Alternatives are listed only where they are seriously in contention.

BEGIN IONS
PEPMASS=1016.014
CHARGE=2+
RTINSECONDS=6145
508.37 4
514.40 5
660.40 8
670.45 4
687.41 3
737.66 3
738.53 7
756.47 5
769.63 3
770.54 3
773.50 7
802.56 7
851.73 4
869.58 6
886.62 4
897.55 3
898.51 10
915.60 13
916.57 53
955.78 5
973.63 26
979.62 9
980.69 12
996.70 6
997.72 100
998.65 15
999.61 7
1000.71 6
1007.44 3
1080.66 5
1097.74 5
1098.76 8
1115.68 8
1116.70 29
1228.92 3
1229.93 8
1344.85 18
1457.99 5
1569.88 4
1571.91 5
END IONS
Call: MNTLNLDIVTPNGSVYNR(+10.01) (0.90)
PTMs: a heavy SILAC label on R18 | Molecular formula: C80[13C]6H141N21[15N]4O29S | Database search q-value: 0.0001 | Protein's organism: Staphylococcus aureus | Precursor neutral mass: 2030.013 Da | Order taken from the database: M1-L4, V9-T10, P11-V15, Y16-R18
Assignments:
b6-NH3+ 670.45
b8-H2O+ 897.55
b8-NH3+ 898.51
b8+ 915.60
y8+ 916.57
b9-H2O+ 996.70
b9-NH3+ 997.72
b9-NH3+ iso1 998.65
b10-H2O+ 1097.74
b10+ 1115.68
y10+ 1116.70
y11+ 1229.93
y12+ 1344.85
y13+ 1457.99
b15+ 1569.88
y14+ 1571.91

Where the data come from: The sample derives from Staphylococcus aureus subsp. aureus str. Newman. The digesting enzyme was trypsin. Fragmentation: CID. Fragment tolerance: 0.5 m/z.